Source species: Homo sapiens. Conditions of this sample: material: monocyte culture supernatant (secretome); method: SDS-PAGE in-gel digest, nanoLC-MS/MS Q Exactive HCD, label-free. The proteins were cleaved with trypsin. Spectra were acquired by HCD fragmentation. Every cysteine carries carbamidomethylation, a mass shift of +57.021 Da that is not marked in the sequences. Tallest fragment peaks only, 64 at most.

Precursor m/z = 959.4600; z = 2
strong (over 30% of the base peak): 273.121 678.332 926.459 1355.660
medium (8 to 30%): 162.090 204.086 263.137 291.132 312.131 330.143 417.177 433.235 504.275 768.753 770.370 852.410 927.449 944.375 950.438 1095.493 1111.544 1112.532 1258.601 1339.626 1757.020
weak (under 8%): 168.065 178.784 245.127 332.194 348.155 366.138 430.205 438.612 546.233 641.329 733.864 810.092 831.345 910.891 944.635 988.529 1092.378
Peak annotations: 332.194 [y3] | 433.235 [y4] | 504.275 [y5] | 641.329 [y6] | 770.370 [y7] | 926.459 [y9] | 1111.544 [y11] | 1258.601 [y12] | 1355.660 [y13] | 678.332 [y13++] | 291.132 [b2] | 348.155 [b3] | 852.410 [y8-NH3] | 733.864 [y14-NH3++] | 273.121 [b2-H2O] | 330.143 [b3-H2O] | 417.177 [b4-H2O] | 162.090 [a1] | 263.137 [a2] | 950.438 [prec-H2O++] | 245.127 [internal PF] | 430.205 [internal QPFG]
First choice: [Acetyl]-FTGSQPFGQGVEHATANK - very high, 99%
Elemental formula: C84H124N24O28; Monoisotopic mass: 1916.9017 Da; Share of listed intensity explained: 72%; Source protein: Thrombospondin-1 (THBS1, P07996); Position in protein: 624-641; Stretches of unproven order: F1-T2, S4-Q5, G8-Q9, G10-V11, A16-K18